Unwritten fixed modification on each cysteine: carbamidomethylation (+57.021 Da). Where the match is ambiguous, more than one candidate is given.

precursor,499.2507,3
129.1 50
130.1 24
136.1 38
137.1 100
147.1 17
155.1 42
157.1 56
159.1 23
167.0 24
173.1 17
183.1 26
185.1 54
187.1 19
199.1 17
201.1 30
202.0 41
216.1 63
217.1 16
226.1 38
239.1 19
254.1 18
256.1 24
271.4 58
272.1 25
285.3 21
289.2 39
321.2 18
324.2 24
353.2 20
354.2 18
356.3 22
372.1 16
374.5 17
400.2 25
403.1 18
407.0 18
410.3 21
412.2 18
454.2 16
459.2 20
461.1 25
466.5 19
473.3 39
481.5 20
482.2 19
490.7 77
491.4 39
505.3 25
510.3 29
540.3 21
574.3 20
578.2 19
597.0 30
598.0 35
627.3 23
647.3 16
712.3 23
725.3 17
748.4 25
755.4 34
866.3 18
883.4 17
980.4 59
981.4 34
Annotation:
155.1 → y1
256.1 → y2
403.1 → y3
540.3 → y4
627.3 → y5
755.4 → y6
883.4 → y7
980.4 → y8
490.7 → y8^2
202.0 → b2
289.2 → b3
137.1 → y1-H2O
239.1 → y2-NH3
272.1 → b3-NH3
400.2 → b4-NH3
981.4 → y8 isotope
Possible identities:
- SNSQVPQQSHFTK[Label:13C(6)15N(2)]: 99%
Formula: C57[13C]6H98N18[15N]2O22
From protein: Transcription termination factor 2 (TTF2, Q9UNY4)
Residues: 469-481
Observed mass: 1494.730 Da
Order taken from the database: S1-N2, Q4-V5

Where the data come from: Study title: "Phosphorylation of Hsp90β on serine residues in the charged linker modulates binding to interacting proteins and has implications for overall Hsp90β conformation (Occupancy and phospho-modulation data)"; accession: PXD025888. This sample is of Homo sapiens origin. MS instrument: Orbitrap Fusion. MS2 resolution: low (0.5 m/z tolerance).